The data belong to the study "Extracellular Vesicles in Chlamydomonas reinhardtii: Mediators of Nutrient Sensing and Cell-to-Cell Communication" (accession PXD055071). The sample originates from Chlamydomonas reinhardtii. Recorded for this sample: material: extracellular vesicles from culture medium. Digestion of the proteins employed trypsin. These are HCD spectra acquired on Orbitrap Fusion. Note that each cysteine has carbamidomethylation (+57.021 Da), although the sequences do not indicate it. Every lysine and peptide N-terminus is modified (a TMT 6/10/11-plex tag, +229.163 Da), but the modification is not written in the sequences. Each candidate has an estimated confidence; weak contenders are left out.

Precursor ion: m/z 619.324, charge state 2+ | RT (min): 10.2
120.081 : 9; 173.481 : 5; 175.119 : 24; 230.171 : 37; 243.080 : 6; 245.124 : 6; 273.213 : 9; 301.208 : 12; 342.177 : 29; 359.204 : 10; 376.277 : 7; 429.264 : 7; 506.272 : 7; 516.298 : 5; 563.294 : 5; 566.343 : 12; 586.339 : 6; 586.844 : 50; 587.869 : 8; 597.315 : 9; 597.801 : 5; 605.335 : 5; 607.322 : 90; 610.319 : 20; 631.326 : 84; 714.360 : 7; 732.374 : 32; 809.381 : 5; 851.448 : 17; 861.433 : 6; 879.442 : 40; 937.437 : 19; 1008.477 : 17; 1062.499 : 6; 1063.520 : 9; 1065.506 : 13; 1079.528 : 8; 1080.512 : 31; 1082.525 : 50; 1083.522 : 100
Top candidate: AGASDTFPSR, probability 99%
PTMs: only the fixed ones
Elemental formula: C50[13C]4H85N14[15N]O18
Calculated mass: 1236.6302 Da
Explained intensity: 59%
Bonds covered: 7 of 9
Protein match: Uncharacterized protein (CHLRE_02g079450v5, A0A2K3E0F6)
Protein positions: 527-536
Species: Chlamydomonas reinhardtii
Peaks accounted for:
- Imm-F, 120.081
- y1, 175.119
- whole tag, 230.171
- y2-NH3, 245.124
- a1, 273.213
- b1, 301.208
- y3-NH3, 342.177
- y3, 359.204
- b3, 429.264
- y4, 506.272
- b4, 516.298
- y5, 607.322
- prec-H2O++, 610.319
- b5, 631.326
- b6-H2O, 714.360
- b6, 732.374
- y7, 809.381
- a7, 851.448
- b7-H2O, 861.433
- b7, 879.442
- y9, 937.437
- b9, 1063.520